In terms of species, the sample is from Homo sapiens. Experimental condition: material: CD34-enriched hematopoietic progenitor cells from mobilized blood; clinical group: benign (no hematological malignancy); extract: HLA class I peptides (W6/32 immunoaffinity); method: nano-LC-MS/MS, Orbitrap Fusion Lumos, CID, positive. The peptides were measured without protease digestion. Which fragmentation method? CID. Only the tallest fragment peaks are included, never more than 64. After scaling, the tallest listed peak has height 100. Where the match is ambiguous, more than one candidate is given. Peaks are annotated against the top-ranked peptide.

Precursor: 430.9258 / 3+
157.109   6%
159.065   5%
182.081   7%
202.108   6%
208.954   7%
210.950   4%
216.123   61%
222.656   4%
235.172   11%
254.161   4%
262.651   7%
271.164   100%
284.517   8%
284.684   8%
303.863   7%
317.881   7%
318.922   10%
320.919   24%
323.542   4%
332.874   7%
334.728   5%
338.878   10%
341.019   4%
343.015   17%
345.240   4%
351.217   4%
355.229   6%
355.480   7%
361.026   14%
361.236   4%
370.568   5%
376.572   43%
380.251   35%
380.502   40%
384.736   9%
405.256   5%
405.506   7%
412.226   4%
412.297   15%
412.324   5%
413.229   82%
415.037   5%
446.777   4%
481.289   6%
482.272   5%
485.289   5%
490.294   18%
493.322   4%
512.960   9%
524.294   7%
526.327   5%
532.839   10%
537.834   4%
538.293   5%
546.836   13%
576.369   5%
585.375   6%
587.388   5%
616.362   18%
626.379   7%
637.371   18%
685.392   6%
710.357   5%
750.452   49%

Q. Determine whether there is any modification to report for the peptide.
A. The answer is no.

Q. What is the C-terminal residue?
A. Y, that is, tyrosine.

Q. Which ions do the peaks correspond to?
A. 182.08 y1; 637.37 y5; 750.45 y6; 157.11 b2 2+; 271.16 b4 2+; 524.29 b4-NH3; 262.65 b4-NH3 2+; 446.78 b7-NH3 2+; 490.29 b8-NH3 2+; 546.84 b9-NH3 2+

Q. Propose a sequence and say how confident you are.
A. RRLDIVRSLY
ID confidence: almost certain
Runners-up: none in contention

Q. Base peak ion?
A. The identity of the m/z 271.164 peak is b4 2+: the first 4 residues (RRLD), charge 2+.